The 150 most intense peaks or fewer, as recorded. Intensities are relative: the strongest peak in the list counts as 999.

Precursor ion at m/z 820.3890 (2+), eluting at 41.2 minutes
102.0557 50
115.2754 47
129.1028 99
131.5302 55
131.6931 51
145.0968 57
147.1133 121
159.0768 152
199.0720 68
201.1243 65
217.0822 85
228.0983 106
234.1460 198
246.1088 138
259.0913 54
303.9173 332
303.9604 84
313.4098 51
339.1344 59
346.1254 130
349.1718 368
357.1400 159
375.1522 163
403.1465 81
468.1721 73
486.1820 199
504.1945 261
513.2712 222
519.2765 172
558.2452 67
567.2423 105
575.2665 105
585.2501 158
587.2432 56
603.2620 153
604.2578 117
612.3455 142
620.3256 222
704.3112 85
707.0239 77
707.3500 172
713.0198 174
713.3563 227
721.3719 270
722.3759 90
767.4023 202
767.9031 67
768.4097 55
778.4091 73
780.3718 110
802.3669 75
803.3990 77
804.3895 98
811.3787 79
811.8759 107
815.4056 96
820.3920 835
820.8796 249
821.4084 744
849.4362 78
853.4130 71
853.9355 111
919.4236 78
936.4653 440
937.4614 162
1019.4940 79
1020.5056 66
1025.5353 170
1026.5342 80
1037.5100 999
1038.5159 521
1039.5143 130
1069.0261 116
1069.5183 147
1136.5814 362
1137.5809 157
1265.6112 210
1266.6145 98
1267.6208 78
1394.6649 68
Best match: TGSEEVTSQTTGIDSK
Certainty: 0.99
Modifications: none
Elemental formula: C65H110N18O31
Calculated monoisotopic mass: 1638.7584 Da
Precursor error: +3.1 ppm
Bonds covered: 13 of 15
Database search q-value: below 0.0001
Source protein: Uncharacterized protein (1810009N02Rik, Q9D927)
Position in protein: 215-230
Measured neutral mass: 1638.763 Da
Ion assignments: 102.0557 -> immonium E | 129.1028 -> y1-H2O | 147.1133 -> y1 | 159.0768 -> b2 | 199.0720 -> internal SE-H2O | 201.1243 -> internal VT | 217.0822 -> internal SE | 228.0983 -> b3-H2O | 234.1460 -> y2 | 246.1088 -> b3 | 259.0913 -> internal EE | 346.1254 -> internal SEE | 349.1718 -> y3 | 357.1400 -> b4-H2O | 375.1522 -> b4 | 403.1465 -> internal GSEE | 486.1820 -> b5-H2O | 504.1945 -> b5 | 519.2765 -> y5 | 575.2665 -> a6 | 585.2501 -> b6-H2O | 603.2620 -> b6 | 620.3256 -> y6 | 704.3112 -> b7 | 721.3719 -> y7 | 722.3759 -> y7 13C | 811.3787 -> parent-H2O++ | 811.8759 -> parent-NH3++ | 820.3920 -> parent++ | 849.4362 -> y8 | 936.4653 -> y9 | 937.4614 -> y9 13C | 1019.4940 -> y10-H2O | 1020.5056 -> y10-H2O 13C | 1037.5100 -> y10 | 1038.5159 -> y10 13C | 1039.5143 -> y10 13C2 | 1136.5814 -> y11 | 1137.5809 -> y11 13C | 1265.6112 -> y12 | 1266.6145 -> y12 13C | 1267.6208 -> y12 13C2 | 1394.6649 -> y13

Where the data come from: This sample is of Mus musculus origin. Sample conditions: genotype: wild type; health: healthy. Digestion: trypsin. The instrument was Q Exactive HF-X, and the fragmentation method was HCD.